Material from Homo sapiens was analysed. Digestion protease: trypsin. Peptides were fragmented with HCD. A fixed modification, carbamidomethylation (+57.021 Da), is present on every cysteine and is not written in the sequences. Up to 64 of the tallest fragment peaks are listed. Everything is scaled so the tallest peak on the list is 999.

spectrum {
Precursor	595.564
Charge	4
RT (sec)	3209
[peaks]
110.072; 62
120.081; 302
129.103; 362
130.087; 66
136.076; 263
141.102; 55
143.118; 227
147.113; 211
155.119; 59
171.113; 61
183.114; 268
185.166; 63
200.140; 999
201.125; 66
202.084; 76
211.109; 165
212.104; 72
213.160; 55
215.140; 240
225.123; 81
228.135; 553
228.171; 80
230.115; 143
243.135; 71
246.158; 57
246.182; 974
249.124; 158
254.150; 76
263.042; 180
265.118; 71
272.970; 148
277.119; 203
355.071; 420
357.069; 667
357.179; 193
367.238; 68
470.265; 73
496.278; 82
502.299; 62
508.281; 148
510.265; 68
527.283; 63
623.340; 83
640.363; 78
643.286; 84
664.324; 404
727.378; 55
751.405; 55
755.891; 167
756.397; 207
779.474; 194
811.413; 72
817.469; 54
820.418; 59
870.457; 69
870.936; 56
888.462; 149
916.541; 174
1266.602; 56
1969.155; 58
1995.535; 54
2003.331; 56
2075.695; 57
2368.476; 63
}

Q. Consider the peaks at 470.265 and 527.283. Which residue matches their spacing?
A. Difference 57.018, in line with glycine (G) (residue mass 57.021).

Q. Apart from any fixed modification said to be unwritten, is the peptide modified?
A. No, none.

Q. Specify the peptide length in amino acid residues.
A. 21 amino acid residues.

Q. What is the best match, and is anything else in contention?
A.
#1 NLELGLTQGSFAFIHKDFDVK (0.99)

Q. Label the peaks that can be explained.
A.
* 200.140 = a(2)
* 246.182 = y(2)
* 228.135 = b(2)
* 129.103 = y(1)-18
* 120.081 = immonium F
* 215.140 = int. LT
* 143.118 = int. LG-28
* 147.113 = y(1)
* 756.397 = y(13)^2+i
* 357.179 = b(3)
* 755.891 = y(13)^2
* 211.109 = b(2)-17
* 888.462 = y(7)
* 508.281 = y(4)
* 230.115 = int. TQ
* 623.340 = b(6)-17
* 225.123 = int. LE-18
* 228.171 = y(2)-18
* 640.363 = b(6)
* 470.265 = b(4)
* 811.413 = y(14)-17^2
* 212.104 = int. TQ-18
* 243.135 = int. LE
* 870.457 = y(15)^2
* 510.265 = b(5)-17
* 130.087 = y(1)-17
* 527.283 = b(5)
* 110.072 = immonium H
* 171.113 = int. LG
* 751.405 = y(6)
* 727.378 = y(12)^2

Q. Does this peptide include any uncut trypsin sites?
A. 1 found, after K16.

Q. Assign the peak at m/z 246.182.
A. The signal at m/z 246.182 is annotated y(2): the last 2 residues (VK), charge 1+.

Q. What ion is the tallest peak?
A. Ion a(2) is the peak at m/z 200.140: the first 2 residues (NL), charge 1+, minus CO.

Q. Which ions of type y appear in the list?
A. y1, y2, y4, y6, y7, y12, y13 and y15.